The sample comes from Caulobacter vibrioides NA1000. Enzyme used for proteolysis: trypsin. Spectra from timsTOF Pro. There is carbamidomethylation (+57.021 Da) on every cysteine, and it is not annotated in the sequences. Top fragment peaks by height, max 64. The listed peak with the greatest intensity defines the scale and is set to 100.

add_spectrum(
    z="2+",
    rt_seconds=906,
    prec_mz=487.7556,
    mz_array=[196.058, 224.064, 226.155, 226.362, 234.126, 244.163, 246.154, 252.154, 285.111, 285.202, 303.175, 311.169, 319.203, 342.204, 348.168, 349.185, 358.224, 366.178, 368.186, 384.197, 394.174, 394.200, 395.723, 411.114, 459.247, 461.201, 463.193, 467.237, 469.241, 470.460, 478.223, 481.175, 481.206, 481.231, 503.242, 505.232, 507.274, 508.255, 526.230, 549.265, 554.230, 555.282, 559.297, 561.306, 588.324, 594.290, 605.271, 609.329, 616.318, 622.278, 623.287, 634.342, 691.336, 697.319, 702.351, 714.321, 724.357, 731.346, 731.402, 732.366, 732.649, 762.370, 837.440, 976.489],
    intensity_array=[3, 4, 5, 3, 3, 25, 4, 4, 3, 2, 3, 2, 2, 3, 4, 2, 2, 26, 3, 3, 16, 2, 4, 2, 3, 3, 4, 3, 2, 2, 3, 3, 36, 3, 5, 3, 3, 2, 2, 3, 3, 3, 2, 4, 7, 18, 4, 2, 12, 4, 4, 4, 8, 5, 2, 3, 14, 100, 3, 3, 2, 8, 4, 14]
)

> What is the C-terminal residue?
Lysine, K.

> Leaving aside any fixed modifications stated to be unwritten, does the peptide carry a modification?
No, none.

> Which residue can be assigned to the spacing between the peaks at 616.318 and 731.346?
The separation is 115.028, consistent with aspartate (D) at residue mass 115.027.

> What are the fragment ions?
244.163  y2 +PK
609.329  y5 +HLD
724.357  y6 +D
837.440  y7 +L
366.178  b3 +HLD
503.242  b4 +H
616.318  b5 +L
731.346  b6 +D
226.155  y2-H2O
348.168  b3-H2O
588.324  a5

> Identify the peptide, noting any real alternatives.
HLDHLDPK
ID confidence: 0.99
Other contenders: -

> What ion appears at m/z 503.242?
m/z 503.242 is identified as b4, representing the first 4 residues (HLDH), charge 1+.

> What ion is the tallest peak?
For m/z 731.346, the assignment is b6: the first 6 residues (HLDHLD), charge 1+.

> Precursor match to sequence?
-1.5 ppm, based on a calculated m/z of 487.7563.